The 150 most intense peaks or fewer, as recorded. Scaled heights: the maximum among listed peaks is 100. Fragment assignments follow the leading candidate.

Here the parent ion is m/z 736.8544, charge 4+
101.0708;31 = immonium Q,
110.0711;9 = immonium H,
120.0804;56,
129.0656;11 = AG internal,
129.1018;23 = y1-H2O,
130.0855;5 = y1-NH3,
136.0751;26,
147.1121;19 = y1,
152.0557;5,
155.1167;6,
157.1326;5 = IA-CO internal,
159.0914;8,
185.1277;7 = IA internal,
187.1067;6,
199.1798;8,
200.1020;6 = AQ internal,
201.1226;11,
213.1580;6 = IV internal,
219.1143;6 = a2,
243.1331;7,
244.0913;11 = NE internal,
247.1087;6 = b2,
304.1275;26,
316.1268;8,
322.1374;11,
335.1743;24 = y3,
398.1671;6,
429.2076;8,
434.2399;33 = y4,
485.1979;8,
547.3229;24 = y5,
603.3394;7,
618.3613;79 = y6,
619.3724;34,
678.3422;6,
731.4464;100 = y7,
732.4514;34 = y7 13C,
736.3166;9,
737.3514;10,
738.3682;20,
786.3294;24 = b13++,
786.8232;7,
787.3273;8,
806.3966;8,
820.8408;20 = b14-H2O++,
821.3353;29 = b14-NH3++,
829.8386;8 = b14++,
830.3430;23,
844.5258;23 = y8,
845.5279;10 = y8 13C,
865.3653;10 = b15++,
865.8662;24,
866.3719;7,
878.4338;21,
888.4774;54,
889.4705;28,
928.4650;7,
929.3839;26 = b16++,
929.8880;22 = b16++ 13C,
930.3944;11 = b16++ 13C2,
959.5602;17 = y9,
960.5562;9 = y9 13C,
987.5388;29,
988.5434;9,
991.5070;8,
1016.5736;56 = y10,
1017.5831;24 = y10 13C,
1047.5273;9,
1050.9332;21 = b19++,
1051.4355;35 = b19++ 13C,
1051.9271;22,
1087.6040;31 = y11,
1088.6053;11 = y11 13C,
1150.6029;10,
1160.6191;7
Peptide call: M[Oxidation]VEMHANDRNEVESAQAGDIIAIVGMK, high, 95% / MVEM[Oxidation]HANDRNEVESAQAGDIIAIVGMK, very low, 5%
Too few site-determining ions to place the modification firmly.
Calculated monoisotopic mass: 2943.3889 Da; Mass error: -0.1 ppm; Intensity explained: 59%; Bond coverage: 14 of 26; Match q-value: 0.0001; Observed mass: 2943.388 Da; Order not shown by the fragments: M1-V2, E3-E13, G25-M26

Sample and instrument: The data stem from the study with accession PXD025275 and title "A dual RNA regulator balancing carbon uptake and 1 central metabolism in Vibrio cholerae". Origin (species): Vibrio cholerae O1 biovar El Tor str. N16961. Sample conditions: material: cell lysate immunoprecipitate; genotype: wild type with SPA-tagged vcdP over-expression plasmid; treatment: anti-FLAG pull-down; medium: LB; time: mid-log phase. The protease used was trypsin. MS instrument: Q Exactive Plus | fragmentation: HCD.